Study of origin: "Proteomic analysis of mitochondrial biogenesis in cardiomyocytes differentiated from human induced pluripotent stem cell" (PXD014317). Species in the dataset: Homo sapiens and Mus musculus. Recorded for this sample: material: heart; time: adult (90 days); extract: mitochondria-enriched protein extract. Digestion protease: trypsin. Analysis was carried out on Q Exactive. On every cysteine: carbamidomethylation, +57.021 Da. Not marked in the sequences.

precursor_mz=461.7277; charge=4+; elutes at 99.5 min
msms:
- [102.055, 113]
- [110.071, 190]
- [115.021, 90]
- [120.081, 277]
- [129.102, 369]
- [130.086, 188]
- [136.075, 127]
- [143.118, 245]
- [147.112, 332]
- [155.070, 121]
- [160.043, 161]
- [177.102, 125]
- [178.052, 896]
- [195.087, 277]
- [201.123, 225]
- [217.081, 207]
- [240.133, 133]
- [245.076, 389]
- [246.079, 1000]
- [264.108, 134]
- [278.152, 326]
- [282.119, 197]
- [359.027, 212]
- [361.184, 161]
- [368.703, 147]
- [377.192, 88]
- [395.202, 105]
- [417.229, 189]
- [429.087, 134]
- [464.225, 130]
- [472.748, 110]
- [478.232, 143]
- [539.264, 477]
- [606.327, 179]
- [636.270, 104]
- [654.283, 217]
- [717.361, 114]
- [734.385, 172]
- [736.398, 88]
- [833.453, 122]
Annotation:
ion	m/z
Imm-E	102.055
Imm-H	110.071
y1-H2O	129.102
y1-NH3	130.086
y1	147.112
b2	195.087
internal-SL	201.123
internal-DE-CO	217.081
internal-DE	245.076
b3-H2O	264.108
y2	278.152
b3	282.119
b4-H2O	377.192
b4	395.202
y7^2+	417.229
b5-H2O	464.225
y8-H2O^2+	472.748
y4	478.232
y9^2+	539.264
y5	606.327
b7-H2O	636.270
b7	654.283
y6-NH3	717.361
y6	734.385
y7	833.453
Plausible peptides:
1. GHSLSDGLDEVQKAEMK 0.99
Modifications: none
Chemical formula: C76H126N22O29S
Protein: Metaxin-2 (Mtx2, O88441)
Position in protein: 96-112
Protein's organism: Mus musculus